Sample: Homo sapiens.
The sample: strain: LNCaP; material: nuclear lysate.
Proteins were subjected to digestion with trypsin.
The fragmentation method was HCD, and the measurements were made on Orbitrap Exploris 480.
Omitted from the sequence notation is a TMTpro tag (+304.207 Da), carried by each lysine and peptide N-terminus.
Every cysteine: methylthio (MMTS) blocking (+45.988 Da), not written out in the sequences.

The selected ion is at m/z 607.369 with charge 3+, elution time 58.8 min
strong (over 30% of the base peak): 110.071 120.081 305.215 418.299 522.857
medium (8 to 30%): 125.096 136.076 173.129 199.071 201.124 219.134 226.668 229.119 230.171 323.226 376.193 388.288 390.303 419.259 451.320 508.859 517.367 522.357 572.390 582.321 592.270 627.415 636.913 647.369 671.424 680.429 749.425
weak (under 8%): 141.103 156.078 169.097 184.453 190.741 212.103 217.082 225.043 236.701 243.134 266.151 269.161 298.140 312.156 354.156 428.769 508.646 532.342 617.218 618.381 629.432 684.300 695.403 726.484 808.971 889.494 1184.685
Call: LPPKVESLESL
Posterior probability: 99%
Share of listed intensity explained: 43%
Cleavages seen: 6 of 10
Species: Homo sapiens
Neutral mass: 1819.085 Da
Peaks accounted for: [(219.13, "y2"), (418.30, "b1"), (522.86, "b4(2+)"), (572.39, "b5(2+)"), (636.91, "b6(2+)"), (680.43, "b7(2+)"), (201.12, "y2-H2O"), (671.42, "b7-H2O(2+)"), (390.30, "a1"), (627.42, "int. PPK"), (629.43, "int. PKV"), (726.48, "int. PPKV"), (305.22, "tag ion")]